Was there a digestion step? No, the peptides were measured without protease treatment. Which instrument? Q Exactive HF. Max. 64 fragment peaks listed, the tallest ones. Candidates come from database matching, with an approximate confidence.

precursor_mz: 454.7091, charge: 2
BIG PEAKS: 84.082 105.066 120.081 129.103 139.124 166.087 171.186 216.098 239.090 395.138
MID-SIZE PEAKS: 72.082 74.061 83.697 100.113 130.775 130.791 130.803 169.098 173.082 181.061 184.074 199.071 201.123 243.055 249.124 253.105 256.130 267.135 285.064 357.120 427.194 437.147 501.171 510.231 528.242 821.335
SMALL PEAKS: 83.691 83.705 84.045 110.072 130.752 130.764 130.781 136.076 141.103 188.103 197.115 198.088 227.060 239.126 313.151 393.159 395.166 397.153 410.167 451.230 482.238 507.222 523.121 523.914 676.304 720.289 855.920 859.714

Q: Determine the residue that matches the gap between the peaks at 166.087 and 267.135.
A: A difference of 101.048 is observed; it matches threonine (T), residue mass 101.048.

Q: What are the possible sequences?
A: SQPASGNTF
Confidence: confident

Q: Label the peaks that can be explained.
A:
74.06,imm. T
84.05,imm. Q-NH3
120.08,imm. F
166.09,y1
188.10,a2
198.09,b2-H2O
199.07,b2-NH3
216.10,b2
249.12,y2-H2O
256.13,int. PAS
267.14,y2
313.15,b3
427.19,int. PASGN
507.22,y5-H2O
510.23,b6-H2O
528.24,b6

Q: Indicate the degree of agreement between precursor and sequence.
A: Calc. m/z 454.7091, error +0.1 ppm.